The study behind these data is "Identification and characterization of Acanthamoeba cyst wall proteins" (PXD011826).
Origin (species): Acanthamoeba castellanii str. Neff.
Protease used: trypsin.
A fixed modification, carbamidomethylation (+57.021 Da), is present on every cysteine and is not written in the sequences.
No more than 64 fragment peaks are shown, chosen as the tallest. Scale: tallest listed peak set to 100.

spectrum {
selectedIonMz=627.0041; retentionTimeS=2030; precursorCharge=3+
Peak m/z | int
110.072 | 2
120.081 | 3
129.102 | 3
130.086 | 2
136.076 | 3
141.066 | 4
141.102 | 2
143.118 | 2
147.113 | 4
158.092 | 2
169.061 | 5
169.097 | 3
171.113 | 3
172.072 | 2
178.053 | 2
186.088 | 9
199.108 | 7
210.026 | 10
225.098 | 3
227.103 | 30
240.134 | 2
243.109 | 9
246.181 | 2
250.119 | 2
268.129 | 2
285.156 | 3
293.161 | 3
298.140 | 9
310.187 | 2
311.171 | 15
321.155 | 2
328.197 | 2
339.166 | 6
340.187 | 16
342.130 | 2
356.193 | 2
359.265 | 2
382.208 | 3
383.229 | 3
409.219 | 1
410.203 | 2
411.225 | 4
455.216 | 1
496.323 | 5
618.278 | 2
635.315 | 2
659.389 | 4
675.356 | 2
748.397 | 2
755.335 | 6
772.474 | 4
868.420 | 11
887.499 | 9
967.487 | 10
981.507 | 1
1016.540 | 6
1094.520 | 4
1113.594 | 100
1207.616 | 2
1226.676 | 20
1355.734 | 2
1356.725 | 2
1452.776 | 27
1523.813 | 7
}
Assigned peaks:
- y9, 1113.594
- int(PE), 227.103
- y12, 1452.776
- y10, 1226.676
- int(PEL), 340.187
- b3, 243.109
- b2, 186.088
- int(APE), 298.140
- y7, 887.499
- int(PE-CO), 199.108
- y13, 1523.813
- y8, 1016.540
- int(PEDLYH), 755.335
- b4-NH3, 339.166
- y4, 496.323
- b2-NH3, 169.061
- y6, 772.474
- y5, 659.389
- y1, 147.113
- int(LAPE), 411.225
- int(GL), 171.113
- imm. Y, 136.076
- y1-H2O, 129.102
- int(AP), 169.097
- int(NGL), 285.156
- b3-H2O, 225.098
- a4, 328.197
- y2, 246.181
- int(PED), 342.130
- b4, 356.193
- b7-H2O, 635.315
- imm. H, 110.072
- b5-NH3, 410.203
- int(PEDLY), 618.278
- y3, 359.265
- y11, 1355.734
- int(GL-CO), 143.118
- a2, 158.092
- int(AP-CO), 141.102
- b8-H2O, 748.397
- y1-NH3, 130.086
- int(NG), 172.072
- int(LPED), 455.216
- b5-H2O, 409.219
Hits:
- ANGLAPELPEDLYHLVK | confident
PTMs: none
Calculated monoisotopic mass: 1877.9887 Da
Matched intensity: 79%
Bond coverage: 15 of 16
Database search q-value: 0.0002
Source protein: Ribosomal protein S15, putative (ACA1_174430, L8HHU3)
Protein's organism: Acanthamoeba castellanii
Observed mass: 1877.990 Da
Order not fixed by the main ion series: A1-N2